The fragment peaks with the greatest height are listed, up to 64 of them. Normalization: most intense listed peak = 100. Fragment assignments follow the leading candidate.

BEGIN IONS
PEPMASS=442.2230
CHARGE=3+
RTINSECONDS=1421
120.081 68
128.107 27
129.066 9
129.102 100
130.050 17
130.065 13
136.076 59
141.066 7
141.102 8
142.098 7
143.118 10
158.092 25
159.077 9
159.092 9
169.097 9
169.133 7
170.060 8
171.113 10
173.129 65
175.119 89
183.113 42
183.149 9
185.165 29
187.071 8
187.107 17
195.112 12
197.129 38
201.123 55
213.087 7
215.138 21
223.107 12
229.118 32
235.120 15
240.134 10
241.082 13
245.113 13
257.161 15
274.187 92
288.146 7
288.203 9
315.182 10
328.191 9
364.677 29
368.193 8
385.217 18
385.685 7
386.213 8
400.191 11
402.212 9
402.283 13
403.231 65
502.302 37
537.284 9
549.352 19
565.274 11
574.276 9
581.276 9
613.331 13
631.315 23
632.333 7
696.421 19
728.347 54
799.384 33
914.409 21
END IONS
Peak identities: y1 = 175.119, y2 = 274.187, y3 = 403.231, y4 = 502.302, b2 = 315.182, b2++ = 158.092, b3 = 402.212, b4 = 565.274, y2-NH3 = 257.161, y3-H2O = 385.217, y5-H2O = 613.331, a4 = 537.284, immonium Y = 136.076, immonium W = 159.092
Suggested sequence: KWSYEEVEVR
Est. probability: 0.99
Modified residues: none; Elemental formula: C60H89N15O19; Calculated monoisotopic mass: 1323.6459 Da; Explained intensity: 31%; Bond coverage: 7 of 9; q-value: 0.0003; Source protein: 40S ribosomal protein (AA0117_g4403, A0A4Q4NJR7); Location: 34-43; Observed mass: 1323.647 Da; Cleavage: one end was not made by the enzyme; Residues the ladder does not order: K1-W2

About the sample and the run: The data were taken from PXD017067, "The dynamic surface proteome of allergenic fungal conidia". Sample details: organism: Alternaria alternata; material: resting conidia. Proteins were digested with trypsin. Note that the instrument was Q Exactive.